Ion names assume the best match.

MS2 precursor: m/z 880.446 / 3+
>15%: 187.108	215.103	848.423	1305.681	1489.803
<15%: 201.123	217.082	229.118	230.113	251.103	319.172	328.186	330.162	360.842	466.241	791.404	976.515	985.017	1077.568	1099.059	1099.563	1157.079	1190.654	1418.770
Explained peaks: y3 = 319.172, y4 = 466.241, y7 = 791.404, y8 = 848.423, y9 = 976.515, y10 = 1077.568, y11 = 1190.654, y12 = 1305.681, y13 = 1418.770, y14 = 1489.803, y20^2+ = 1099.059, b2 = 215.103, b3 = 328.186, a2 = 187.108, internal-ID-CO = 201.123, internal-DT = 217.082, internal-ID = 229.118, internal-TQ = 230.113, internal-SY = 251.103
Putative peptide: DVIDTQSYEVALDLTKGPEVFGSR - 99%
Molecular formula: C116H183N29O41
Calculated mass: 2638.3126 Da
Neutral mass: 2638.316 Da

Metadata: This sample is of Microbacterium sp. origin. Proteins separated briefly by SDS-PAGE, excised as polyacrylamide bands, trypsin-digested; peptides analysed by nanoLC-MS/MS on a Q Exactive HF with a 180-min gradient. Recorded for this sample: strain: Viu2A. Protein digestion was performed with trypsin. Acquisition was done on Q Exactive HF.